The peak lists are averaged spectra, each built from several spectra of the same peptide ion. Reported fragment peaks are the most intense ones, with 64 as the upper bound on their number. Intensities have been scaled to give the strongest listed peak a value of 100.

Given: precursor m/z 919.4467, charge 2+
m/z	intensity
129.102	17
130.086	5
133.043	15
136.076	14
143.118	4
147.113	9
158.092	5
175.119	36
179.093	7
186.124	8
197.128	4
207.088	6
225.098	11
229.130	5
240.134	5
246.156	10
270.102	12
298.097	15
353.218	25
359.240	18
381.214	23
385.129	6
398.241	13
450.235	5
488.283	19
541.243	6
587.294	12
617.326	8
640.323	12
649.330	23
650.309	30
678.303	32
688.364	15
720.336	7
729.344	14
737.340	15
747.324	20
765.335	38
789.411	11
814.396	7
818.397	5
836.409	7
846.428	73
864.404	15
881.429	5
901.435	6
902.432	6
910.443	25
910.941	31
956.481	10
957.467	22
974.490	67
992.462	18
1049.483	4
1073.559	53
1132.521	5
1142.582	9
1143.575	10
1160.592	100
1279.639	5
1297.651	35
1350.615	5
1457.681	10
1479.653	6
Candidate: Q[Gln->pyro-Glu]VGLC[Carbamidomethyl]HSVQGTAEELAR, probability 0.99
Monoisotopic mass: 1836.8788 Da
Share of listed intensity explained: 89%
Protein: Alpha-galactosidase (melA, P06720)
Peak identities:
mz,ion
175.119,y1
246.156,y2
359.240,y3
488.283,y4
617.326,y5
688.364,y6
789.411,y7
846.428,y8
974.490,y9
1073.559,y10
1160.592,y11
1297.651,y12
649.330,y12 2+
1457.681,y13
729.344,y13 2+
814.396,y15 2+
381.214,b4
541.243,b5
678.303,b6
765.335,b7
864.404,b8
992.462,b9
1049.483,b10
1350.615,b13
1479.653,b14
158.092,y1-NH3
229.130,y2-NH3
956.481,y9-H2O
957.467,y9-NH3
1142.582,y11-H2O
1143.575,y11-NH3
1279.639,y12-H2O
640.323,y12-H2O 2+
720.336,y13-H2O 2+
747.324,b7-H2O
1132.521,b11-H2O
240.134,a3
353.218,a4
650.309,a6
737.340,a7
836.409,a8
910.443,precursor-H2O 2+
910.941,precursor-NH3 2+
207.088,HS-H2O internal
225.098,HS internal
270.102,C[Carbamidomethyl]H-CO internal
298.097,C[Carbamidomethyl]H internal
385.129,C[Carbamidomethyl]HS internal
133.043,imm. C(cam)

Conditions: Sample source (organism): Escherichia coli. The data were collected using HCD fragmentation.